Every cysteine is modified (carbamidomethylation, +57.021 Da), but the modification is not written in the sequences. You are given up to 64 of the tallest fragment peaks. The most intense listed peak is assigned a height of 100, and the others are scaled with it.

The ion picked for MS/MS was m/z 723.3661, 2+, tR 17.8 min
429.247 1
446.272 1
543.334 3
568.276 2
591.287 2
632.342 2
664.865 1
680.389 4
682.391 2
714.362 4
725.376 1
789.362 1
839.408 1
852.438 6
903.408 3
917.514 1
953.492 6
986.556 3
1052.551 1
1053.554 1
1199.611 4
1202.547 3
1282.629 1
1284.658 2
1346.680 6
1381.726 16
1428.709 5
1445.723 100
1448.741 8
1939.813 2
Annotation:
ion	m/z
prec	1445.723
y9	953.492
y8	852.438
y12	1346.680
y6	680.389
y11	1199.611
prec-18^2	714.362
y5	543.334
b8	903.408
y11-18^2	591.287
y10 iso1	1053.554
y4	446.272
y10	1052.551
b8-64	839.408
y4-17	429.247
Call: VFM(ox)VTGDHPLTGR (99%)
Mods: oxidation on M3 | Molecular formula: C63H100N18O19S | Calculated mass: 1444.7133 Da | Precursor mass error: +3.0 ppm | Intensity explained: 75% | Bonds covered: 8 of 12 | Observed mass: 1444.718 Da | Residues the ladder does not order: G6-D7, L10-R13

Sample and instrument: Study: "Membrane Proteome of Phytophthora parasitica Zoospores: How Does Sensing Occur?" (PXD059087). Sample from Phytophthora nicotianae. Digestion protease: trypsin. Tandem mass spectra were obtained on timsTOF Pro.